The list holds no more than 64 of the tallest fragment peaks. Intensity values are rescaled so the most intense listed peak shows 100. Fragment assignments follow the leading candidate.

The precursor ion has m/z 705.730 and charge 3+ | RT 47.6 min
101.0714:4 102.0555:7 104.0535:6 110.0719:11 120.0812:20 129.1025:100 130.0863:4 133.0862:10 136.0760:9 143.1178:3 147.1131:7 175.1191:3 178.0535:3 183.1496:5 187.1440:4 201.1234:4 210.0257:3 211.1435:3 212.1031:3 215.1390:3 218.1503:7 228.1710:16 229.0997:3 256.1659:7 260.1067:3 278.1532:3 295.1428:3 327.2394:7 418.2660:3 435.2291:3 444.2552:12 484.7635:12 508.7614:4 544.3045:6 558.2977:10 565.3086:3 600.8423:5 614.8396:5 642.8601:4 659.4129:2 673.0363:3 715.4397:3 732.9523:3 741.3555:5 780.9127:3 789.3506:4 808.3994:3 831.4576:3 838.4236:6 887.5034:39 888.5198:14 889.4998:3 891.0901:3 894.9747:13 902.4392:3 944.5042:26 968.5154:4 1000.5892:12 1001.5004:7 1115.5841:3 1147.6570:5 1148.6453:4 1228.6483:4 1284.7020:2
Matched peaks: 101.0714 -> imm(Q) | 102.0555 -> imm(E) | 104.0535 -> imm(M) | 110.0719 -> imm(H) | 120.0812 -> imm(F) | 129.1025 -> y1-H2O | 130.0863 -> y1-NH3 | 147.1131 -> y1 | 201.1234 -> y2-NH3 | 211.1435 -> b2-NH3 | 218.1503 -> y2 | 228.1710 -> b2 | 229.0997 -> PM internal | 327.2394 -> b3 | 418.2660 -> y4 | 444.2552 -> y8++ | 484.7635 -> b8++ | 558.2977 -> b9++ | 614.8396 -> b10++ | 642.8601 -> y11++ | 659.4129 -> y6 | 780.9127 -> y13++ | 831.4576 -> b7 | 838.4236 -> y14++ | 887.5034 -> y8 | 894.9747 -> y15++ | 944.5042 -> y16++ | 968.5154 -> b8 | 1000.5892 -> y9 | 1115.5841 -> b9 | 1147.6570 -> y10 | 1284.7020 -> y11
Candidates, best first:
  VKVLDFEHFLPMLQTVAK: high, 99%
Monoisotopic mass: 2114.1598 Da
Protein: Myosin light polypeptide 6 (MYL6, P60660)
Position in protein: 62-79
Organism: Homo sapiens
Residues the ladder does not order: V1-K2, F6-E7, P11-M12, L13-Q14, T15-V16

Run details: The sample under study is from Homo sapiens. Sample details: strain: HUVEC; material: endothelial cell lysate immunoprecipitate; treatment: untreated; time: 0 min; method: nanoLC-MS/MS Q Exactive, label-free DDA. The experiment used HCD for fragmentation.